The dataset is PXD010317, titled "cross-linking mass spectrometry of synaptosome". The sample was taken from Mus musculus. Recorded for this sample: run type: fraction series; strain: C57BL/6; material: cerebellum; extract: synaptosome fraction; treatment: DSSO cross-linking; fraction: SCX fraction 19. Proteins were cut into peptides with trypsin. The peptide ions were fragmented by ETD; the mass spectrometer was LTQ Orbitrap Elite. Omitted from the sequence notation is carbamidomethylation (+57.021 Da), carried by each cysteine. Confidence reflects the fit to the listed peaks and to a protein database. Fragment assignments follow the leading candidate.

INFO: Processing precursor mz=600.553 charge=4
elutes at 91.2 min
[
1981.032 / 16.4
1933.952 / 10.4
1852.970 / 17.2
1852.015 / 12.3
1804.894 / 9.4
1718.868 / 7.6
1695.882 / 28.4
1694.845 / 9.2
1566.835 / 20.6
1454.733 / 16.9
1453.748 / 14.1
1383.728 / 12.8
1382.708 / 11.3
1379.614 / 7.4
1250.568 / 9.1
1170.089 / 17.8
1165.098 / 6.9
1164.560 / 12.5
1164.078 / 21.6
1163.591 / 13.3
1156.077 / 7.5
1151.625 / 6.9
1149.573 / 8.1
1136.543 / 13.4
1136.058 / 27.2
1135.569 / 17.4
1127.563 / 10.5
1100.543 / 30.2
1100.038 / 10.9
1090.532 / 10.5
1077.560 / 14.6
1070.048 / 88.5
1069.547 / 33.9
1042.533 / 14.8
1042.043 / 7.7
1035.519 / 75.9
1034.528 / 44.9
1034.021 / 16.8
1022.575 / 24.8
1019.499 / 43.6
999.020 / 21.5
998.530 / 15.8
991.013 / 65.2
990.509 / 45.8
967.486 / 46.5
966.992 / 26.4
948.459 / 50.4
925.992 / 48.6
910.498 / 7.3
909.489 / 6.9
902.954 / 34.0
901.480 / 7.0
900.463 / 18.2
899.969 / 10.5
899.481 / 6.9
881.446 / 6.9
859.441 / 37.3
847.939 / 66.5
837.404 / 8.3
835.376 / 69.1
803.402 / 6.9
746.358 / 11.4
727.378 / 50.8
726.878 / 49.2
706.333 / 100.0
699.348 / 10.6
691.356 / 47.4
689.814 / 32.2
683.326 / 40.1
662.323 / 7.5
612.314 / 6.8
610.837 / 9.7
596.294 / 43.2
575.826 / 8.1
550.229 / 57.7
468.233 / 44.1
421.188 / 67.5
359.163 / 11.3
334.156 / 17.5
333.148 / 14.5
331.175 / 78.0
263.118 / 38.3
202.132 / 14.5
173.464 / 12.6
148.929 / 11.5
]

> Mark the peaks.
- 612.314: y5
- 699.348: y6
- 202.132: z2
- 331.175: z3
- 468.233: z4
- 596.294: z5
- 683.326: z6
- 909.489: z8
- 1022.575: z9
- 575.826: z10++
- 691.356: z12++
- 726.878: z13++
- 847.939: z15++
- 925.992: z16++
- 990.509: z17++
- 1034.021: z18++
- 1069.547: z19++
- 263.118: c2
- 334.156: c3
- 421.188: c4
- 550.229: c5
- 706.333: c6
- 835.376: c7
- 948.459: c8
- 1019.499: c9
- 1090.532: c10
- 1250.568: c11
- 689.814: c12++
- 746.358: c13++
- 859.441: c15++
- 1804.894: c16
- 902.954: c16++
- 966.992: c17++
- 1035.519: c18++
- 1100.038: c19++
- 1135.569: c20++
- 910.498: z8+H
- 1382.708: z12+H
- 1453.748: z13+H
- 1566.835: z14+H
- 1695.882: z15+H
- 1981.032: z17+H
- 333.148: c3-H
- 727.378: z13++ M+1
- 967.486: c17++ M+1
- 991.013: z17++ M+1

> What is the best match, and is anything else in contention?
MNASERELAACQLLISQHEAK
Certainty: very high, 99%
Next best: none

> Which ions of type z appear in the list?
z2, z3, z4, z5, z6, z8, z9, z10, z12, z13, z15, z16, z17, z18 and z19.

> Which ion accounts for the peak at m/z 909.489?
m/z 909.489 is assigned as z8, that is, the last 8 residues (LISQHEAK), charge 1+.